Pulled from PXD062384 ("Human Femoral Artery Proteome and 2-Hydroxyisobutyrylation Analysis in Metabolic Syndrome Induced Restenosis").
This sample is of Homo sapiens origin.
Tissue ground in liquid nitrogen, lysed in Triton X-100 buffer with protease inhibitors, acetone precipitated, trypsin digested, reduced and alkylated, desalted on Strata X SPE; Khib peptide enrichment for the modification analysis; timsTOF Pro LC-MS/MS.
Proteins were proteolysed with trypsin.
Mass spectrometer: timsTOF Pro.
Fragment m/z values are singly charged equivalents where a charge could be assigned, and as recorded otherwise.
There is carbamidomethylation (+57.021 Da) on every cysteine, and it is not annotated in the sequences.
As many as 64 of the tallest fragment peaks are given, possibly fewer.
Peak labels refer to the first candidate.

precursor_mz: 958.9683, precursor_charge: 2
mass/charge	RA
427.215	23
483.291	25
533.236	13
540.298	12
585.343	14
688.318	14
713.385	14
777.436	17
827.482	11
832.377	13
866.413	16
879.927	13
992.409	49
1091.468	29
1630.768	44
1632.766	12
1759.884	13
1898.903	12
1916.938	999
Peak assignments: {"688.32": "y6", "832.38": "y8", "992.41": "y9", "1091.47": "y10", "1630.77": "y15", "879.93": "y16²⁺", "483.29": "b5", "713.39": "b7", "1916.94": "prec"}
Best candidate: SAKPVTELVCSGQCGPAR
Certainty: 90%
Alternatives: none close
Elemental formula: C78H133N25O27S2
Error: -1.2 ppm
Matched intensity: 89%
Bonds covered: 8 of 17
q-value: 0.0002
From protein: Sclerostin (SOST, Q9BQB4)
Organism: Homo sapiens
Precursor neutral mass: 1915.922 Da